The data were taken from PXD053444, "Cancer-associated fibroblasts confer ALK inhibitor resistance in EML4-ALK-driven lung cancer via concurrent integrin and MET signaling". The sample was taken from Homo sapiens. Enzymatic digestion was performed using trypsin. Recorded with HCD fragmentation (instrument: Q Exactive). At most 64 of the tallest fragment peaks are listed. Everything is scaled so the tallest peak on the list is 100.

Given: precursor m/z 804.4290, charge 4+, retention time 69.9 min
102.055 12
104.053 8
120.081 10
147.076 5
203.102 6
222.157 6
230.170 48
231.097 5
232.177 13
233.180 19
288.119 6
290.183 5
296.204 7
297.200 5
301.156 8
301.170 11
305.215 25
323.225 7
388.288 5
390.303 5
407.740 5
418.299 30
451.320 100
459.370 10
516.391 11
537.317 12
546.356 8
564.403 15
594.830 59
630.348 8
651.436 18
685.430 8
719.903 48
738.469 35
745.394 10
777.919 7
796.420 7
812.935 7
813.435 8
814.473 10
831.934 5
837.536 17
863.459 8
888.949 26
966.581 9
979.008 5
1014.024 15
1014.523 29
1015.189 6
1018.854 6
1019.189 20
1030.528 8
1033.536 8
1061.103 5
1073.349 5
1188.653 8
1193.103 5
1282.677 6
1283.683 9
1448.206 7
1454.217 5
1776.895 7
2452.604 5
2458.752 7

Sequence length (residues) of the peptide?
A total of 23 residues.

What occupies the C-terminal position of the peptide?
K (lysine).

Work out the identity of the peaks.
451.320: y1 +K[TMTpro], 564.403: y2 +L, 651.436: y3 +S, 738.469: y4 +S, 837.536: y5 +V, 966.581: y6 +E, 719.903: y10(2+), 812.935: y12(2+) +AD, 863.459: y13(2+) +T, 1014.024: y16(2+) +ATE, 418.299: b1 +[TMTpro]-L, 546.356: b2 +Q, 537.317: b6(2+), 1188.653: b7 +D, 594.830: b7(2+), 630.348: b8(2+) +A, 745.394: b10(2+) +TE, 1776.895: b13 +TAD, 888.949: b13(2+), 685.430: b3-NH3, 814.473: b4-NH3, 407.740: b4-NH3(2+), 390.303: a1, 203.102: internal TE-CO, 231.097: internal TE, 288.119: internal DAT, 102.055: immonium E, 104.053: immonium M, 305.215: whole tag, 813.435: y12(2+)+i, 1014.523: y16(2+)+i

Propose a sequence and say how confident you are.
[TMTpro]-LQRELEDATETADAMNREVSSLK[TMTpro] - very high, 99%

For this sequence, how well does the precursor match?
Theory gives m/z 804.4272; the error is then +2.3 ppm.

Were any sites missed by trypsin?
Yes; the enzyme missed 2, after R3 and R17.

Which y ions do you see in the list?
y1, y2, y3, y4, y5, y6, y10, y12, y13 and y16.

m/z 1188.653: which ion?
The ion b7 accounts for m/z 1188.653: the first 7 residues (LQRELED), charge 1+.